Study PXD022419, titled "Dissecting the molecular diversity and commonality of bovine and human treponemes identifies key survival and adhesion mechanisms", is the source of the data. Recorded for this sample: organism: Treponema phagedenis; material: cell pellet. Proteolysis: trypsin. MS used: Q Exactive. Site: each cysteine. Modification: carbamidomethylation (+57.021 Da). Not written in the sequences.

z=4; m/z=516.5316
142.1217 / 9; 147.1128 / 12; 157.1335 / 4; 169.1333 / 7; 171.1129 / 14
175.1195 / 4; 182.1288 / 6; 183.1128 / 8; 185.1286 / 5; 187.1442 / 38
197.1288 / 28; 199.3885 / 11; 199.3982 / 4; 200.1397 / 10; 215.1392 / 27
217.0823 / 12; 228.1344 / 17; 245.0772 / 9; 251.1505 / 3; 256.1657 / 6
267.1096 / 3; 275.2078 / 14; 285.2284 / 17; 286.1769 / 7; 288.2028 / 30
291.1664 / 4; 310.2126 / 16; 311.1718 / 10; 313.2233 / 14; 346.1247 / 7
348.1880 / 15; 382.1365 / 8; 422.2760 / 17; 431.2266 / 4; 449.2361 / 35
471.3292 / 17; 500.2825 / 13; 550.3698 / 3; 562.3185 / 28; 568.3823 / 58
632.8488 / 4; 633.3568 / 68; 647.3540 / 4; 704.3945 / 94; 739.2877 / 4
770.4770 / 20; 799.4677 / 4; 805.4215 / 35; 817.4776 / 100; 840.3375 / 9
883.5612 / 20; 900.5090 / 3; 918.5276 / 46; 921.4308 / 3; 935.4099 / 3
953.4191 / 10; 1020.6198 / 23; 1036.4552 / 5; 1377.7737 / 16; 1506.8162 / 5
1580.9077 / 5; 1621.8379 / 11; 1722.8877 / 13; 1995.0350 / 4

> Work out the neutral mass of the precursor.
2062.097 Da, i.e. (m/z − 1.00728) × 4.

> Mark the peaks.
147.11 is y1 +K | 275.21 is y2 +K | 471.33 is y4 +PV | 568.38 is y5 +P | 770.48 is y7 +TT | 883.56 is y8 +L | 1020.62 is y9 +H | 632.85 is y11^2+ +DE | 1377.77 is y12 +L | 1506.82 is y13 +E | 1621.84 is y14 +D | 1722.89 is y15 +T | 171.11 is b2 +IG | 228.13 is b3 +G | 200.14 is a3 | 346.12 is int. TDE | 382.14 is int. DEH | 422.28 is int. PPVK

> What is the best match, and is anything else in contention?
IGGITDELDEHLTTPPVKK, 0.99
Likely interfering peptide: ITLAAITGGSK [z=2] - 215.14 is b2 | 291.17 is y3 | 348.19 is y4 | 449.24 is y5 | 562.32 is y6 | 633.36 is y7 | 704.39 is y8 | 817.48 is y9 | 918.53 is y10